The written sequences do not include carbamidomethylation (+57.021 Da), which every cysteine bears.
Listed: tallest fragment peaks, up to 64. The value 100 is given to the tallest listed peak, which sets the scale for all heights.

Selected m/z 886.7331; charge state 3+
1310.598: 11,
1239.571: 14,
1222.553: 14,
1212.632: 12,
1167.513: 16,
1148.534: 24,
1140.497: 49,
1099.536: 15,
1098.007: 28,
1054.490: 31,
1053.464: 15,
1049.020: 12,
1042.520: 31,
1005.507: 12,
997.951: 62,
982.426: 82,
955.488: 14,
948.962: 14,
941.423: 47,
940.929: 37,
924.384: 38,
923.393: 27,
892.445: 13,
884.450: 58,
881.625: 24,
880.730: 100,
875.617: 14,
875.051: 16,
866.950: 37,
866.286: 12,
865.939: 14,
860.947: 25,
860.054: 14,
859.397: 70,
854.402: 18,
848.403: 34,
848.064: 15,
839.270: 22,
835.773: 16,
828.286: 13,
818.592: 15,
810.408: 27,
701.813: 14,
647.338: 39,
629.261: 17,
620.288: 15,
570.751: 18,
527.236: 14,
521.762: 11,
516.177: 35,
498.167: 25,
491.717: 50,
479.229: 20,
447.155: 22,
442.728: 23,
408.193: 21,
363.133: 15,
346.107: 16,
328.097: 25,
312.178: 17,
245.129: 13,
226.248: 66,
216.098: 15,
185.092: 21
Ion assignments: y2 312.178, y5 647.338, y8 982.426, y8^2 491.717, y9 1053.464, y9^2 527.236, y10 1140.497, y10^2 570.751, y11 1239.571, y11^2 620.288, y12 1310.598, y15^2 859.397, y16^2 940.929, y17^2 997.951, y18^2 1054.490, y19^2 1098.007, y20^2 1148.534, b2 216.098, b3 363.133, y8-98 884.450, y8-98^2 442.728, y9-98 955.488, y10-98 1042.520, y10-98^2 521.762, y12-98 1212.632, y15-98^2 810.408, y17-98^2 948.962, y18-98^2 1005.507, y19-98^2 1049.020, y20-98^2 1099.536, b3-17 346.107, b4-17 447.155, b8-18 923.393, b8-17 924.384, b10-18 1167.513, prec-18^3 880.730, int PF 245.129, int YPF 408.193, int PFYA 479.229, y16^2 isotope 941.423
First choice: QSM[Oxidation]TSLNYPFYAVSAPAS[Phospho]PTHHR
Est. probability: 98%
PTMs: oxidation on M3 and phosphorylation on S18 | Cleavages seen: 14 of 22 | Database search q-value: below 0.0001

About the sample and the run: Sample species: Arabidopsis thaliana. Sample conditions: strain: Col-0; genotype: wild type; material: shoot; treatment: abscisic acid (ABA); dose: 50 µM; time: 90 min; extract: phosphopeptide enrichment (HAMMOC). Proteins were proteolysed with trypsin. Fragmentation by HCD; spectra measured on Q Exactive.